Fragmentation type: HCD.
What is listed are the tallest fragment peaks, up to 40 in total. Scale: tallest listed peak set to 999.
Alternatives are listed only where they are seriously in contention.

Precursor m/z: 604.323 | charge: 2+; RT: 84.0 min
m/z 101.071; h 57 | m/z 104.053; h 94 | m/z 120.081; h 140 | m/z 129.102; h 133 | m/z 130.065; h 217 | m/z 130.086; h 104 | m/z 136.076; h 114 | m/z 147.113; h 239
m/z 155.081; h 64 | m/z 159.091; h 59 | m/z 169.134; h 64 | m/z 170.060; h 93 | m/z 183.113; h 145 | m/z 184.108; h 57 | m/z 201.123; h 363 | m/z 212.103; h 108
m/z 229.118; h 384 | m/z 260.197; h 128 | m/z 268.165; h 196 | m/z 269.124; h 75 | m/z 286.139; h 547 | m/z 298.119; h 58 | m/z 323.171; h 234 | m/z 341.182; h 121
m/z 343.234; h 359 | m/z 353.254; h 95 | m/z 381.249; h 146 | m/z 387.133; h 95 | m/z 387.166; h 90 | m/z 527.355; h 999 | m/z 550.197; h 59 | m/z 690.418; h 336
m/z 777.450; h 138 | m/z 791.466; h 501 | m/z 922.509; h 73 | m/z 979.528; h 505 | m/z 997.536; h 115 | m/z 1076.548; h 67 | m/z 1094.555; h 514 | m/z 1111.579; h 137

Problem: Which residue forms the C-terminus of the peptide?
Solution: Lysine, K.

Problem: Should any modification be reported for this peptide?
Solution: No modifications to list.

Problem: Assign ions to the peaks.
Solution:
- 147.113: y1 +K
- 260.197: y2 +I
- 527.355: y5 +PGI
- 690.418: y6 +Y
- 791.466: y7 +T
- 922.509: y8 +M
- 979.528: y9 +G
- 1094.555: y10 +D
- 229.118: b2 +ID
- 286.139: b3 +G
- 129.102: y1-H2O
- 130.086: y1-NH3
- 1076.548: y10-H2O
- 201.123: a2
- 155.081: int(PG)
- 268.165: int(PGI)
- 381.249: int(PGII)
- 104.053: Imm-M
- 136.076: Imm-Y

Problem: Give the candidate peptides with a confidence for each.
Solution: IDGMTYPGIIK
Certainty: almost certain

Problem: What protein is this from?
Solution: Inter-alpha-trypsin inhibitor heavy chain H4 (ITIH4, Q14624), residues 86 to 96.

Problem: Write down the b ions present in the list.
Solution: b2 and b3.

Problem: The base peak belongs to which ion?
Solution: The peak at m/z 527.355 belongs to y5, i.e. the last 5 residues (PGIIK), charge 1+.

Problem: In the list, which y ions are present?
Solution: y1, y2, y5, y6, y7, y8, y9 and y10.